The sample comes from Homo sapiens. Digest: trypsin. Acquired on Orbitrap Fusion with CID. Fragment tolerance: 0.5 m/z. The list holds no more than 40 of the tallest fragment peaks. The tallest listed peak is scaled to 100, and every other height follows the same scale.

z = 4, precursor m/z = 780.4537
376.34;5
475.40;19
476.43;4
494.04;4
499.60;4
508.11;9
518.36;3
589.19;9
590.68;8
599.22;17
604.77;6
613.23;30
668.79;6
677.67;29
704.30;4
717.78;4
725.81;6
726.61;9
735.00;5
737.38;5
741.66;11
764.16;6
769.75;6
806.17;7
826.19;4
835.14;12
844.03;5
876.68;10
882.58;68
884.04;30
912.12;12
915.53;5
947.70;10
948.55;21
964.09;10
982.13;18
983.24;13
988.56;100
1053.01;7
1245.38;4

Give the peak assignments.
m/z 376.34: y1
m/z 475.40: y2
m/z 704.30: y4
m/z 677.67: y7 2+
m/z 735.00: y8 2+
m/z 835.14: y10 2+
m/z 1053.01: y14 2+
m/z 912.12: y18 3+
m/z 508.11: b5 2+
m/z 882.58: b17 3+
m/z 613.23: b7 2+ or y6 2+
m/z 476.43: y2 iso1

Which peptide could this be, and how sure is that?
  [+229.1629]-RSPSK[+229.1629]PLPEVTDEYK[+229.1629]NDVK[+229.1629] | near certain, 99%